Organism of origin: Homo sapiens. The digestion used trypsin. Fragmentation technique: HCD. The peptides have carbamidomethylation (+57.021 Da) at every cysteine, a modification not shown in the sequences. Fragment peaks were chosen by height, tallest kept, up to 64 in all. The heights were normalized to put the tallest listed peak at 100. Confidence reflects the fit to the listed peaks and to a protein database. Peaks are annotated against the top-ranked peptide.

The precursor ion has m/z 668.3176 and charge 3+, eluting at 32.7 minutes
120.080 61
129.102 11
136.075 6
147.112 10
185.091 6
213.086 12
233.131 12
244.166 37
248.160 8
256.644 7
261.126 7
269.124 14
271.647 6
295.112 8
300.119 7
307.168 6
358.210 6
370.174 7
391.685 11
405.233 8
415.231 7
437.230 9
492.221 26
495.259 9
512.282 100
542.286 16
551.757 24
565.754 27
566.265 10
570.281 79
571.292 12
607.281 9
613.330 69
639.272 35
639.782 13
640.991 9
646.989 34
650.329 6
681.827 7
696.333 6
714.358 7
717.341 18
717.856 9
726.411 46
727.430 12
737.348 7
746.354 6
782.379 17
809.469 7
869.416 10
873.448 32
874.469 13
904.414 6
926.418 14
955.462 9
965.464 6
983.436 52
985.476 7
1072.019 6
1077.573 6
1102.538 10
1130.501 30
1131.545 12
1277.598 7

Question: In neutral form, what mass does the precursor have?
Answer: 2001.931 Da, obtained as 3 × (m/z − 1.00728).

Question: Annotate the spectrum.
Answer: 147.112 -> y1; 244.166 -> y2; 358.210 -> y3; 415.231 -> y4; 512.282 -> y5; 256.644 -> y5^2+; 613.330 -> y6; 307.168 -> y6^2+; 726.411 -> y7; 873.448 -> y8; 437.230 -> y8^2+; 717.341 -> y14^2+; 570.281 -> b5; 391.685 -> b7^2+; 926.418 -> b9; 983.436 -> b10; 492.221 -> b10^2+; 1130.501 -> b11; 565.754 -> b11^2+; 639.272 -> b12^2+; 129.102 -> y1-18; 495.259 -> y5-17; 542.286 -> a5; 646.989 -> precursor-64^3+; 185.091 -> PD-28 internal; 213.086 -> PD internal; 233.131 -> M[+15.9949]L-28 internal; 261.126 -> M[+15.9949]L internal; 269.124 -> PGN internal; 295.112 -> FM[+15.9949] internal; 300.119 -> PDS internal; 370.174 -> TPGN internal; 120.080 -> immonium F

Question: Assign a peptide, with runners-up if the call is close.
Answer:
1. PRCGVPDSGGFM[+15.9949]LTPGNPK - 0.99

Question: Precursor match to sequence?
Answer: The mass error is -4.5 ppm, as the calculated m/z is 668.3206.

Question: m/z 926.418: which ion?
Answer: The peak at m/z 926.418 comes from b9, that is, the first 9 residues (PRCGVPDSG), charge 1+.

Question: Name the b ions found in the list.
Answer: b5, b7, b9, b10, b11 and b12.